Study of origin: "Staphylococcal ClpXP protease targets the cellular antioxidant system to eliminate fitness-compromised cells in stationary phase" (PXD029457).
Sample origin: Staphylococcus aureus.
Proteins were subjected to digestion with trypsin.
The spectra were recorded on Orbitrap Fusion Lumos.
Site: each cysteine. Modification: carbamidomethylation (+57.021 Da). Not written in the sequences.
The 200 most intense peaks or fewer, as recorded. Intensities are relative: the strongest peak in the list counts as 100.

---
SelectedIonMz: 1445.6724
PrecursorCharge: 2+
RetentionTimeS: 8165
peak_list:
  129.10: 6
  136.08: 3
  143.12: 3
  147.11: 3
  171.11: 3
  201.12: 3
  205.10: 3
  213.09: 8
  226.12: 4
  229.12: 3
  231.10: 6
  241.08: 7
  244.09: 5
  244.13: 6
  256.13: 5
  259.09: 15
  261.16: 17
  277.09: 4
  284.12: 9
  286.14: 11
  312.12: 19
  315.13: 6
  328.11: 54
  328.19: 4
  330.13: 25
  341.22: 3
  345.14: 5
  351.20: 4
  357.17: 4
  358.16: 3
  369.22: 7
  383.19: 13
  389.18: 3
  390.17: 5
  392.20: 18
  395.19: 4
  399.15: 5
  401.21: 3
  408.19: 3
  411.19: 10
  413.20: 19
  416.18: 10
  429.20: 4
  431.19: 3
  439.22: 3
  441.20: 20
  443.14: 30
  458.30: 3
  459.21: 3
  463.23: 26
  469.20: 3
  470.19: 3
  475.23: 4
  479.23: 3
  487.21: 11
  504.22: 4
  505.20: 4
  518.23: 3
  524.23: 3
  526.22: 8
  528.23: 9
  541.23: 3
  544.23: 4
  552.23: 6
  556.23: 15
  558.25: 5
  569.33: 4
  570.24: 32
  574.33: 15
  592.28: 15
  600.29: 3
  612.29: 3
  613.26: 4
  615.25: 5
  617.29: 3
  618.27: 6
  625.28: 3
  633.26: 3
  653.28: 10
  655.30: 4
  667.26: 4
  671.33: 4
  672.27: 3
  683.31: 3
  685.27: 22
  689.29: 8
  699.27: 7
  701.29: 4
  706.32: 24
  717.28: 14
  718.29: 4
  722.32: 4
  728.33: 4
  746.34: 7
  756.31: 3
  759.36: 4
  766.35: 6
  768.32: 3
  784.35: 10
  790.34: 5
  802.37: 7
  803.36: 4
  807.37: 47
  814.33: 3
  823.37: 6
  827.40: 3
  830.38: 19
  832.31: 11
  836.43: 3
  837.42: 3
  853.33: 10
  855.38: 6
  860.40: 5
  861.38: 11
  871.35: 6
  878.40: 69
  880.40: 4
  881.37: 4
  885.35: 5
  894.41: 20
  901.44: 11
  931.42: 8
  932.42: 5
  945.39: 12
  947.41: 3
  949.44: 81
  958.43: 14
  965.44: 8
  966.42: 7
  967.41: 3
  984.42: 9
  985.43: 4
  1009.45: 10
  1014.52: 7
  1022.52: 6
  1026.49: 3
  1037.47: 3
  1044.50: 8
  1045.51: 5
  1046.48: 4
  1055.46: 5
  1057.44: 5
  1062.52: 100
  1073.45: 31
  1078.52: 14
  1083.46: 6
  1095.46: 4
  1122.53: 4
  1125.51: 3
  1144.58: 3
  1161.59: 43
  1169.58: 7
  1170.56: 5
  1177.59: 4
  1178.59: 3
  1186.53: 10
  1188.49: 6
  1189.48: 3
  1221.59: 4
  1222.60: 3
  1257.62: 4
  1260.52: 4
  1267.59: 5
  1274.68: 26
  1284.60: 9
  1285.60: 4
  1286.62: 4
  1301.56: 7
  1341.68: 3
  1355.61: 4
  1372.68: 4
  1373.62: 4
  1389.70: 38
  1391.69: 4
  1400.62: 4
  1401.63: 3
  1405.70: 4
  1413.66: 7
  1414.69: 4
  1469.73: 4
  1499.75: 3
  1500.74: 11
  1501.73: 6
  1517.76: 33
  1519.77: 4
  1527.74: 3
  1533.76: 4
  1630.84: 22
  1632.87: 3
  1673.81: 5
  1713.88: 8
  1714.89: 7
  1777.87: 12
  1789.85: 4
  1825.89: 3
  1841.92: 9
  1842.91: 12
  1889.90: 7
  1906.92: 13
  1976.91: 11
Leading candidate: EEAVDPDDIEM[Oxidation]LQDLVLAATNEAMNK (99%)
Modified residues: oxidation on M11; Formula: C120H196N30O48S2; Explained intensity: 58%; Bond coverage: 22 of 25; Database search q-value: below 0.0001; Organism: Staphylococcus aureus; Residues whose order the peaks leave open: P6-D7, D8-I9
Peak assignments: y1-18 at 129.10; int AV-28 at 143.12; y1 at 147.11; int AV at 171.11; int DI-28 at 201.12; int DP at 213.09; int DI at 229.12; a2 at 231.10; b2-18 at 241.08; int QD at 244.09; y2-17 at 244.13; b2 at 259.09; y2 at 261.16; int EM[Oxidation] at 277.09; int AVD at 286.14; b3-18 at 312.12; int NEA at 315.13; int DPD at 328.11; int DLV at 328.19; b3 at 330.13; int TNE at 345.14; int LQD at 357.17; int DIE at 358.16; int AVDP at 383.19; int M[Oxidation]LQ at 389.18; int IEM[Oxidation] at 390.17; y3 at 392.20; a4 at 401.21; b4-18 at 411.19; int ATNE at 416.18; b4 at 429.20; int PDDI at 441.20; int DPDD at 443.14; y4 at 463.23; int M[Oxidation]LQD at 504.22; int EM[Oxidation]LQ at 518.23; b5-18 at 526.22; b5 at 544.23; int PDDIE at 570.24; y5 at 592.28; y6-17 at 689.29; y6 at 706.32; int PDDIEM[Oxidation] at 717.28; b7 at 756.31; y7-17 at 790.34; y7 at 807.37; b8-18 at 853.33; y8-18 at 860.40; y8-17 at 861.38; y8 at 878.40; y9 at 949.44; b9 at 984.42; y10 at 1062.52; b10-18 at 1095.46; y11-17 at 1144.58; y11 at 1161.59; y12 at 1274.68; y13-17 at 1372.68; y13 at 1389.70; precursor-64(2+) at 1413.66; y14-18 at 1499.75; y14-17 at 1500.74; y14 at 1517.76; y15 at 1630.84; y16-64 at 1713.88; y16-64 13C at 1714.89; y16 at 1777.87; y17-17 at 1889.90; y17 at 1906.92